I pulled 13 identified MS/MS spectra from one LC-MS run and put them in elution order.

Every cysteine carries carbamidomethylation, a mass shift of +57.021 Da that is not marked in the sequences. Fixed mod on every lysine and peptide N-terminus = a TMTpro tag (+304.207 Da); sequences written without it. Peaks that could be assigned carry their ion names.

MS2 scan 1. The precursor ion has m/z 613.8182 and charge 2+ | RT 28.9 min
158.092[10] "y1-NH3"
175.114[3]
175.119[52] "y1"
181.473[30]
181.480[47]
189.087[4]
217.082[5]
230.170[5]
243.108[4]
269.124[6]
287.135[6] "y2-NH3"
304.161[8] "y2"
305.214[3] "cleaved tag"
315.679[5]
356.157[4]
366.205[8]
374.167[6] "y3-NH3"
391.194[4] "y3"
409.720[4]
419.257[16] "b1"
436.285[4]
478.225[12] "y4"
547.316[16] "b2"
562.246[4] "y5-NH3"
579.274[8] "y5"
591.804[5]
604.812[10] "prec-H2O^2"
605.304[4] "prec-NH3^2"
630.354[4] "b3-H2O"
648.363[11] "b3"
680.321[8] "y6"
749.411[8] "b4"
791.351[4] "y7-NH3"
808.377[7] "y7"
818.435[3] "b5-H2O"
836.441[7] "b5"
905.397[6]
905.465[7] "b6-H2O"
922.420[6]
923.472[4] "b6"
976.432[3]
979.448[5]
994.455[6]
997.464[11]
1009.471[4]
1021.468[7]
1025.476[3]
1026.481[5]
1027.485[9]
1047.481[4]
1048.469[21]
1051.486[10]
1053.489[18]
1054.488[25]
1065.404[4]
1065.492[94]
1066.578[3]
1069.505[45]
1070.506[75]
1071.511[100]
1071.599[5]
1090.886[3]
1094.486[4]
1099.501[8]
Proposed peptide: NQTTSSER, very strong, 99%
Modified residues: only the fixed ones; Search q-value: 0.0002; From protein: Casein kinase I isoform gamma-1 (Csnk1g1, Q8BTH8); Position in protein: 368-375; Precursor neutral mass: 1225.622 Da

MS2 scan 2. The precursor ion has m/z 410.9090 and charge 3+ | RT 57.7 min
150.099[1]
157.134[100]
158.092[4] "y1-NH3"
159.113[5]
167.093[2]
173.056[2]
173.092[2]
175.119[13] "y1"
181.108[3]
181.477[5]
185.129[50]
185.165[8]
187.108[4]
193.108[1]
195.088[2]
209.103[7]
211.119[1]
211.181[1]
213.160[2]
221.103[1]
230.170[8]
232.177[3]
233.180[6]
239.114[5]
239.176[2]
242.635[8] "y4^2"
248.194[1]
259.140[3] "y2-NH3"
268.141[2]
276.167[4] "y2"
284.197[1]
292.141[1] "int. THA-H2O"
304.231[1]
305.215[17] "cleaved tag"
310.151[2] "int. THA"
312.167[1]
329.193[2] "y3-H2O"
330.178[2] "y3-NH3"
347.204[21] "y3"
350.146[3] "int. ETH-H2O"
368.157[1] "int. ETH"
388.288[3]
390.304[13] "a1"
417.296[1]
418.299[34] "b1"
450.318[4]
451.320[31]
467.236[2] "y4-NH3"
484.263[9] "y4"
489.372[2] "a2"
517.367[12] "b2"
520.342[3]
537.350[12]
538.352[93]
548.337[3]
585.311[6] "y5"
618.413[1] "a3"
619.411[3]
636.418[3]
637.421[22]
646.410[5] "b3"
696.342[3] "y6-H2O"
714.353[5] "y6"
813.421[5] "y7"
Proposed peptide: LVETHATR, very strong, 99%
Modified residues: only the fixed ones; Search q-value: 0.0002; Precursor neutral mass: 1229.705 Da

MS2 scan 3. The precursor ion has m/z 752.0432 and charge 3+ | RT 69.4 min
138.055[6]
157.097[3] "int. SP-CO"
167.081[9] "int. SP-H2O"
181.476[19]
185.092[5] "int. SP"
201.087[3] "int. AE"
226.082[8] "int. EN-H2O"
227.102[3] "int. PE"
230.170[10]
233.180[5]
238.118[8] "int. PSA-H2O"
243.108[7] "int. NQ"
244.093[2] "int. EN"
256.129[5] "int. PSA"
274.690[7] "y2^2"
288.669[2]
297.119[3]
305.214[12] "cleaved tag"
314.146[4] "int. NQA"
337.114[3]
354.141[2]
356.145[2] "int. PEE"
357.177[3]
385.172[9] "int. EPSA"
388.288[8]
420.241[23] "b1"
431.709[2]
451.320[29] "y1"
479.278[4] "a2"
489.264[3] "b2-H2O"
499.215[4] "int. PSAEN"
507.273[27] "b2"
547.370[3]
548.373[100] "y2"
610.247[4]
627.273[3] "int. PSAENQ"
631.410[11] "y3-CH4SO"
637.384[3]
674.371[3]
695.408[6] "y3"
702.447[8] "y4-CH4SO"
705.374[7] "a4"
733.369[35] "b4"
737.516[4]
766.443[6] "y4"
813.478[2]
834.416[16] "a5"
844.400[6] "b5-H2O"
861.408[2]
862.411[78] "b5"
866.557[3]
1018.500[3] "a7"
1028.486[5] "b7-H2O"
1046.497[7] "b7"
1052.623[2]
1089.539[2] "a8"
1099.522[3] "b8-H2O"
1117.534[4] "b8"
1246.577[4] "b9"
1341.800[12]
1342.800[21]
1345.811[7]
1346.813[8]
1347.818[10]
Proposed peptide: DSPEEPSAENQAM(ox)PK, very strong, 99%
Modified residues: oxidation on M13; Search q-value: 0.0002; From protein: Neurabin-1 (Ppp1r9a, H3BJD6); Position in protein: 320-334; Precursor neutral mass: 2253.108 Da

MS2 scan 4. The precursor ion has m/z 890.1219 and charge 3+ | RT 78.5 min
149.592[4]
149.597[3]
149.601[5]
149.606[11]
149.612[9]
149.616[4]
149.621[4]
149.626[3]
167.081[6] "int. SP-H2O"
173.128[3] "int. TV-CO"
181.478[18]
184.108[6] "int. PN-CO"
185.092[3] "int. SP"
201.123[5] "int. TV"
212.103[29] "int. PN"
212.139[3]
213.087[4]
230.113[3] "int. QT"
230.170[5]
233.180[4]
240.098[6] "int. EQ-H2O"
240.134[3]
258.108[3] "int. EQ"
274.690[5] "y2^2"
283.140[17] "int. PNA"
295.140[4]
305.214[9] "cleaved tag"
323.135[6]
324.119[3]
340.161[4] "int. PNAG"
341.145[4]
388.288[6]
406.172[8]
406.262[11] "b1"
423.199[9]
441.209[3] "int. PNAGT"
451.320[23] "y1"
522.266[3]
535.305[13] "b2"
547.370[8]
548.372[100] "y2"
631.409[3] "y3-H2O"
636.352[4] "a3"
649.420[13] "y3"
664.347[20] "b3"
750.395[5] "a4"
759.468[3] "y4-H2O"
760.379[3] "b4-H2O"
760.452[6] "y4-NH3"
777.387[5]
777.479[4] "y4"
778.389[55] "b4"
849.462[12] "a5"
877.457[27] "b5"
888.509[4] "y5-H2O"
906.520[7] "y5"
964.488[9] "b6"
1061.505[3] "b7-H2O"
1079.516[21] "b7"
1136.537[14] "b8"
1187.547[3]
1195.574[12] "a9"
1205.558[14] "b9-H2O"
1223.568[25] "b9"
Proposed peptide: TEENVSDGSPNAGTVEQTPK, very strong, 99%
Modified residues: only the fixed ones; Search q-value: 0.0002; From protein: Cyclin-dependent kinase inhibitor 1B (Cdkn1b, P46414); Position in protein: 170-189; Precursor neutral mass: 2667.344 Da

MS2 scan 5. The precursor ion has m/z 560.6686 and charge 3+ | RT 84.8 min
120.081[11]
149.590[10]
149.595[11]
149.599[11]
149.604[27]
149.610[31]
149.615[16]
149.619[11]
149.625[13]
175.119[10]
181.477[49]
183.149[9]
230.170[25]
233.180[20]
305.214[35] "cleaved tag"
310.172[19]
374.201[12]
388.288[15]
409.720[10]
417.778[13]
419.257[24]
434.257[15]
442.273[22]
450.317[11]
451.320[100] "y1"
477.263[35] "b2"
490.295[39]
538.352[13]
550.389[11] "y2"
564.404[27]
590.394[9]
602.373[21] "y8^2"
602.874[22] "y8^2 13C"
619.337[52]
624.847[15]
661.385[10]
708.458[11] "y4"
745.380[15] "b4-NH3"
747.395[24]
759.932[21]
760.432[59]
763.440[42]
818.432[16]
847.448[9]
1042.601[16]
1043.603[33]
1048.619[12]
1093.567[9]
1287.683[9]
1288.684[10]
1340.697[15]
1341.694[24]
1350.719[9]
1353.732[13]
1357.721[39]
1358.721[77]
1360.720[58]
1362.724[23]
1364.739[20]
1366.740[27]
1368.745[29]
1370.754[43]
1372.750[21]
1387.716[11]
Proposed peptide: GDERPLSAVK, strong, 90%
Modified residues: only the fixed ones; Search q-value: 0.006; From protein: Bromodomain-containing protein 8 (Brd8, Q8R3B7); Position in protein: 639-648; Precursor neutral mass: 1678.984 Da

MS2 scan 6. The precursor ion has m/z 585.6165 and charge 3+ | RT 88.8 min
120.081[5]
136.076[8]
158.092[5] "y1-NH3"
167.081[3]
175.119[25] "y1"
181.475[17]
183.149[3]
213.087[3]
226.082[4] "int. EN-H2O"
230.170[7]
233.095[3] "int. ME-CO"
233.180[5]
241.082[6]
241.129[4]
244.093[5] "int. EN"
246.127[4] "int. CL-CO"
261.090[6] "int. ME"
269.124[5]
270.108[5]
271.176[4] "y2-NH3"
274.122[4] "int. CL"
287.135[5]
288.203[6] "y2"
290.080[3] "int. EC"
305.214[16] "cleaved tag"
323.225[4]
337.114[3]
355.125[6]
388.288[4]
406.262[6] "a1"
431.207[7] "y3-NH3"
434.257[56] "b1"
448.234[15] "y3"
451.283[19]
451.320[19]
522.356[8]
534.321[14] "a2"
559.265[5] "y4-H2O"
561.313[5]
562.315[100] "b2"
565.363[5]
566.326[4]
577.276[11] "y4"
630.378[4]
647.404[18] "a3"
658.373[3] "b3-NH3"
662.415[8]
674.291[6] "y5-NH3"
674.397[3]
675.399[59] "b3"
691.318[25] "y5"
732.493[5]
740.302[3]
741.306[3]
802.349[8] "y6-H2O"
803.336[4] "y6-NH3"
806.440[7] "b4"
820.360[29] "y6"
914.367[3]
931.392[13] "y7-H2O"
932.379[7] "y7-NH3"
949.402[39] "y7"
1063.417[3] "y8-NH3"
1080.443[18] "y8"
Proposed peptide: EQLMEENECLR, very strong, 99%
Modified residues: only the fixed ones; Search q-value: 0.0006; From protein: Bridge-like lipid transfer protein family member 3B (Bltp3b, A2RSJ4); Position in protein: 1418-1428; Precursor neutral mass: 1753.828 Da

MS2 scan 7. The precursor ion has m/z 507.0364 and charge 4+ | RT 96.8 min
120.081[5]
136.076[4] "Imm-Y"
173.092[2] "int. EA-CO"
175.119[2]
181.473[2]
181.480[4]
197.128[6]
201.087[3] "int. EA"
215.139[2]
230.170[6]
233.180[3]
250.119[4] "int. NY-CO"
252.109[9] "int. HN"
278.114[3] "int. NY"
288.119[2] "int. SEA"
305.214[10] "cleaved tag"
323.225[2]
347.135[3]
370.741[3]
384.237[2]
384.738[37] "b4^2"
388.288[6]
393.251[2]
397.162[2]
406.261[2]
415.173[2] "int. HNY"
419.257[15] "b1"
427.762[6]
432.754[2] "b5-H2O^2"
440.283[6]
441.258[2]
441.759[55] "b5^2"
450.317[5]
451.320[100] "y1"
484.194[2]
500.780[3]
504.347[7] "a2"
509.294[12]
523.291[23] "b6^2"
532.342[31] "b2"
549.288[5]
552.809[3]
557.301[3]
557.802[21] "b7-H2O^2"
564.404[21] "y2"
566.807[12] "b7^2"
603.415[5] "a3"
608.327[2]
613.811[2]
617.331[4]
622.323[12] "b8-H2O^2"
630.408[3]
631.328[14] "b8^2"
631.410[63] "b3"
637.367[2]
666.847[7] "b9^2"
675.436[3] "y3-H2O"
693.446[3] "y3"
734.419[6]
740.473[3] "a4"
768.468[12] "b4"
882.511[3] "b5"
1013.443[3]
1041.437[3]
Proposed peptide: NIVHNYSEAEIK, very strong, 99%
Modified residues: only the fixed ones; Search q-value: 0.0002; Precursor neutral mass: 2024.116 Da

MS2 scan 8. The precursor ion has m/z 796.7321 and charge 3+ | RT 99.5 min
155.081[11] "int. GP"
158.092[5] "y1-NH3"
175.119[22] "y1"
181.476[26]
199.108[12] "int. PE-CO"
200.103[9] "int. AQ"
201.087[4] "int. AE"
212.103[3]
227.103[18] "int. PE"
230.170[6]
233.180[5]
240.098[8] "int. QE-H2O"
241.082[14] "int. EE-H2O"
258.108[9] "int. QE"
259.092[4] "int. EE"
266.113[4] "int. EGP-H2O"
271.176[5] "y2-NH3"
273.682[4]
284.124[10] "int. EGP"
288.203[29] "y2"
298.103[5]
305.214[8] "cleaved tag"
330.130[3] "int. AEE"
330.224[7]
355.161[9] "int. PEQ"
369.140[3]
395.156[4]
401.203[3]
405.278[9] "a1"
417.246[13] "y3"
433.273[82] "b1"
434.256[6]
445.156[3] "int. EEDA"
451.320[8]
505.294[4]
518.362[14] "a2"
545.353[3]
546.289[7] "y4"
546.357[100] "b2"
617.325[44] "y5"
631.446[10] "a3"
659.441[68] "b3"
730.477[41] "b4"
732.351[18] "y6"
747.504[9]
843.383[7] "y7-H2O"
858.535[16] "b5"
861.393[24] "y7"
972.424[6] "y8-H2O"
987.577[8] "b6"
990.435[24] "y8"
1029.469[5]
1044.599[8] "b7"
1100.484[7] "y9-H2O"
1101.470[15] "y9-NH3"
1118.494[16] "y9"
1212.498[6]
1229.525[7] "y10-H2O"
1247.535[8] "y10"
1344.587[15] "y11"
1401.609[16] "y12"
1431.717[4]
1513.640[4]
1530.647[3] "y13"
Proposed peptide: QLLAQEGPEQEEDAEELR, very strong, 99%
Modified residues: only the fixed ones; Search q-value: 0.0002; From protein: Rho guanine nucleotide exchange factor 11 (Arhgef11, Q68FM7); Position in protein: 1173-1190; Precursor neutral mass: 2387.174 Da

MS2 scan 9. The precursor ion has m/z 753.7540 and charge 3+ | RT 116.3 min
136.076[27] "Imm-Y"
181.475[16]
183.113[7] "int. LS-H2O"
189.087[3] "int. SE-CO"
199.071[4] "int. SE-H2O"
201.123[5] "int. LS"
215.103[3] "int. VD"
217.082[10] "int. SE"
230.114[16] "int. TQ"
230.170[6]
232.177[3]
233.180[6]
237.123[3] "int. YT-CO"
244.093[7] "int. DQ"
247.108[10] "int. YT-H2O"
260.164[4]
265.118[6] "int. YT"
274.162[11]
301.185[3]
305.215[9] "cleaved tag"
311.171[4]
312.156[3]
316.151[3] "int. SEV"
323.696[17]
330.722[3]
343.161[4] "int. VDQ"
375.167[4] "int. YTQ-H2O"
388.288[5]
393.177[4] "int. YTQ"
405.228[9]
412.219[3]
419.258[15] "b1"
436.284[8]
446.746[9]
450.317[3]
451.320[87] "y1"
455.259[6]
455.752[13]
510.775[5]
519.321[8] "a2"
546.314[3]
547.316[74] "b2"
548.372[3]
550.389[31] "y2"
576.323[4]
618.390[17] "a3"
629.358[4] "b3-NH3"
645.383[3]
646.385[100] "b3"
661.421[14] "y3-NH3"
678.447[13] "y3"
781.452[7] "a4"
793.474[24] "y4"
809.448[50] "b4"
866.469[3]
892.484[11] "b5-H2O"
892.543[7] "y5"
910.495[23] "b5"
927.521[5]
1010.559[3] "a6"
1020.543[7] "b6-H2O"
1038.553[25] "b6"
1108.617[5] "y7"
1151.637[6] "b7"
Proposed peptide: NQVYTQLSEVDQVK, very strong, 99%
Modified residues: only the fixed ones; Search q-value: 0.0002; From protein: Melanoma inhibitory activity protein 2 (Mia2, Q91ZV0); Position in protein: 929-942; Precursor neutral mass: 2258.240 Da

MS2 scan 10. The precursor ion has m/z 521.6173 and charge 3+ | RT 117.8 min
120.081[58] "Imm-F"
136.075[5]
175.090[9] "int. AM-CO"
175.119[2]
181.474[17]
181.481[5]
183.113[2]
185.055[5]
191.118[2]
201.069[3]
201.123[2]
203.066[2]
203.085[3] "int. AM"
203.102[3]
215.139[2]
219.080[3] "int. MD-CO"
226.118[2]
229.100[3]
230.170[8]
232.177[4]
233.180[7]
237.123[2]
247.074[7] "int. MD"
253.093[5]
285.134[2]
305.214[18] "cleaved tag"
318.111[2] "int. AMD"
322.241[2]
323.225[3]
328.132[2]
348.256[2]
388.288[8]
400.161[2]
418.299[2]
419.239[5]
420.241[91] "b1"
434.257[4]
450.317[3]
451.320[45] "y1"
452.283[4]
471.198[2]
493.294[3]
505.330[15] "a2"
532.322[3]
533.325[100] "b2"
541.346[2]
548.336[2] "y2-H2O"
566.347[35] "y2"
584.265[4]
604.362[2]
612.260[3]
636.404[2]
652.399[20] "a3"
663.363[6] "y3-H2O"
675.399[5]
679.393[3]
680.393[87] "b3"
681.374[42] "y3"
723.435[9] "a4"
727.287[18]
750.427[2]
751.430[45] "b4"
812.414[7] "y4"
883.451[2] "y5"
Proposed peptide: DIFAMDDK, very strong, 99%
Modified residues: only the fixed ones; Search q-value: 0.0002; Precursor neutral mass: 1561.830 Da

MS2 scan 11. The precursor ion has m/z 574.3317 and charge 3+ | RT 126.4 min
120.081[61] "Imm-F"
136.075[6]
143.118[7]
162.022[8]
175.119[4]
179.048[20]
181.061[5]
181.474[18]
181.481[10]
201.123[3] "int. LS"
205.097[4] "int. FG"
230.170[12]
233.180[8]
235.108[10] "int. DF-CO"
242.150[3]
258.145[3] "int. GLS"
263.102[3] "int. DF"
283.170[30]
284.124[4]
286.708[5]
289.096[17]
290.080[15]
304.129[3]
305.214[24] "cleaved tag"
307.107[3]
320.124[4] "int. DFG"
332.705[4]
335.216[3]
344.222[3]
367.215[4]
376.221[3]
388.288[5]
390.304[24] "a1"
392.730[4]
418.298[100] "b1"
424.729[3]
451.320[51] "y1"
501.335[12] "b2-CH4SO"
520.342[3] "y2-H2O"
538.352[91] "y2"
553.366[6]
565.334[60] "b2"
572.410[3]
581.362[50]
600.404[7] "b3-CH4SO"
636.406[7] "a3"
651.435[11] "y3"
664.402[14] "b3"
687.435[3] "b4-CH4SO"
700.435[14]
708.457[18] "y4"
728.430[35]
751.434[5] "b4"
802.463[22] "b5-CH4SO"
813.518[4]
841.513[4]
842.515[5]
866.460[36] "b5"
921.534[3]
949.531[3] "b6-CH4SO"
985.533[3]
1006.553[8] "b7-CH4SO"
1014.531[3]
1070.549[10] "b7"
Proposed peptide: IM(ox)VSDFGLSK, very strong, 99%
Modified residues: oxidation on M2; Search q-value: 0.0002; Precursor neutral mass: 1719.973 Da

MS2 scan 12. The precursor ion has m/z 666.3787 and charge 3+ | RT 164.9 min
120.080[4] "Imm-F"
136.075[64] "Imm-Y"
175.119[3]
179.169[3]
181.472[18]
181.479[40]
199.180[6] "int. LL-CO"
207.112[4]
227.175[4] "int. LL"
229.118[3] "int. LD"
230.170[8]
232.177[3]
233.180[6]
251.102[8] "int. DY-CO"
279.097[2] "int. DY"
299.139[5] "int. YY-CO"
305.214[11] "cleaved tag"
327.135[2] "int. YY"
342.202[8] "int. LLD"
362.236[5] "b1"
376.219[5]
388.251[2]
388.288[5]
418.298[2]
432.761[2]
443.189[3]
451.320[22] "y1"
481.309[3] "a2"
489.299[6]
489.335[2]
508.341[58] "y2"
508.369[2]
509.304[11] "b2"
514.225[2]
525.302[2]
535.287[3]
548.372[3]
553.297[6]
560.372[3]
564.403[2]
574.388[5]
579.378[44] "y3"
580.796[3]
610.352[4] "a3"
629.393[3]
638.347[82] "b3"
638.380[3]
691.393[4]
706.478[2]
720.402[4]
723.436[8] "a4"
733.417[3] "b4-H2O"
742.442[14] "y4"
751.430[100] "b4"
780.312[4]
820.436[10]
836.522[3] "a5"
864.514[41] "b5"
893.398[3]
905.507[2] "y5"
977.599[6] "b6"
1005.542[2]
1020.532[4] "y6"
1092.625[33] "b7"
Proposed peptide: GFELLLDYYAGK, very strong, 99%
Modified residues: only the fixed ones; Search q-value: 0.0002; Precursor neutral mass: 1996.114 Da

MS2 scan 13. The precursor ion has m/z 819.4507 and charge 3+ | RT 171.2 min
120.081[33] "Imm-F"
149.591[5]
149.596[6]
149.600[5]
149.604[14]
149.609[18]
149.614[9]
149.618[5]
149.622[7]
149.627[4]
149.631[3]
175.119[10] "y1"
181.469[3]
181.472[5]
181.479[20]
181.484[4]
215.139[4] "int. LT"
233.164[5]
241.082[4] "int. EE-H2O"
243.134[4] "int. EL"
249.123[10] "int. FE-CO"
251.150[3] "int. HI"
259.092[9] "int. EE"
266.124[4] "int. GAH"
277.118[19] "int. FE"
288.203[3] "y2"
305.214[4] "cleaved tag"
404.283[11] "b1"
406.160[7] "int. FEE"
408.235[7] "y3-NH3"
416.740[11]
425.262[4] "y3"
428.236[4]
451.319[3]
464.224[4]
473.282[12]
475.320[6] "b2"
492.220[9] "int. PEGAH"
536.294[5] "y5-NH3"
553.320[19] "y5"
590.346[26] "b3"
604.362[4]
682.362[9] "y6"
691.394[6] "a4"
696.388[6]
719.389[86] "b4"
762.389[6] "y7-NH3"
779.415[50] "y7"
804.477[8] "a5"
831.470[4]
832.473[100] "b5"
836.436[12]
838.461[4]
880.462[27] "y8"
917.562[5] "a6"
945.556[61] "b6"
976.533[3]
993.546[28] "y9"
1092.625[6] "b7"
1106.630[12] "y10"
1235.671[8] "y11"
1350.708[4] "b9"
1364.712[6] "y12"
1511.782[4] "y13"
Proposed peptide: VADELLFEELLTPEGAHIR, very strong, 99%
Modified residues: only the fixed ones; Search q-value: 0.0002; From protein: Spectrin alpha chain, erythrocytic 1 (Spta1, P08032); Position in protein: 1138-1156; Precursor neutral mass: 2455.330 Da

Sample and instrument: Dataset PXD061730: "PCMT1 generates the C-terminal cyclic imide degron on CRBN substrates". The study's record names Homo sapiens and Mus musculus. Recorded for this sample: run type: fraction series; material: hippocampus; tmt channels: wild type and Crbn knockout mice (4 each); fraction: 4. Digest: trypsin. Tandem mass spectra were obtained on Orbitrap Eclipse by means of HCD fragmentation.